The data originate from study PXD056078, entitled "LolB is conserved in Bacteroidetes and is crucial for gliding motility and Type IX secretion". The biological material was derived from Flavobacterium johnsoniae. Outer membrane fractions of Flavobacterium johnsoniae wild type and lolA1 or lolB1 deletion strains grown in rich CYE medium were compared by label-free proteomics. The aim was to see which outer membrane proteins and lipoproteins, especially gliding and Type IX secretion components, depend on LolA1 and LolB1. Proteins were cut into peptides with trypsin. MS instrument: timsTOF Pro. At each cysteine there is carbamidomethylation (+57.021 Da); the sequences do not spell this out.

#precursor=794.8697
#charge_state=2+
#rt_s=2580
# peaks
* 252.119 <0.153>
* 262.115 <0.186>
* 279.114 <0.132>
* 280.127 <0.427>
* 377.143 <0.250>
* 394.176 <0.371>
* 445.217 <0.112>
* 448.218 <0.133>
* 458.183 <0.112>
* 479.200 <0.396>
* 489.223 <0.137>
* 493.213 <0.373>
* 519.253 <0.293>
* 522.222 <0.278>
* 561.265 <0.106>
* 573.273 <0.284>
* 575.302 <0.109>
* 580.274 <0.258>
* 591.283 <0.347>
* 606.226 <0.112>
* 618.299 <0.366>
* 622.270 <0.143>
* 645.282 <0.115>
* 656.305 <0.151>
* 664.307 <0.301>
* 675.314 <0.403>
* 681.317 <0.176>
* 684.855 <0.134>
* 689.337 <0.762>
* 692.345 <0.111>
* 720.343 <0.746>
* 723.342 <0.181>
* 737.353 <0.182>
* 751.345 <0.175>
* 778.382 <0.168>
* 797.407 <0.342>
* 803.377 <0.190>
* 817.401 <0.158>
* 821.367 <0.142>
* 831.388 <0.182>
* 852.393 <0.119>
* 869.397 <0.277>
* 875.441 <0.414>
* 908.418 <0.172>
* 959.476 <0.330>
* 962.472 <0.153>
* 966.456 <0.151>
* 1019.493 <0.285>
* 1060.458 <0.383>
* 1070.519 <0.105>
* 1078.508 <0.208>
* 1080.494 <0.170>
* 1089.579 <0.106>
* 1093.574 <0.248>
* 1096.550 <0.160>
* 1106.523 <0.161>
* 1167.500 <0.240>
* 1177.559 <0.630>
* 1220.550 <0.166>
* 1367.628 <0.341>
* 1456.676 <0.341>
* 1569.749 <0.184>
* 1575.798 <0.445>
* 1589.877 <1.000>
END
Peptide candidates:
* FMVDQVTSTSVNFN [99%]
Modified residues: none; Molecular formula: C69H105N17O24S; Calculated mass: 1587.7239 Da; Mass error: +0.6 ppm; Bond coverage: 8 of 13; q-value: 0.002; Protein: RagB/SusD domain protein (Fjoh_0404, A5FMX2); Location: 47-60; Order not shown by the fragments: F1-M2, V3-D4, Q5-V6, T7-S8, S10-V11
Annotated peaks:
279.114,b2
280.127,y2
377.143,y3-NH3
394.176,y3
448.218,internal SVNF
493.213,b4
580.274,y5
681.317,y6
692.345,a6
720.343,b6
803.377,b7-H2O
869.397,y8
908.418,b8
1078.508,b10-H2O
1177.559,b11-H2O
1456.676,b13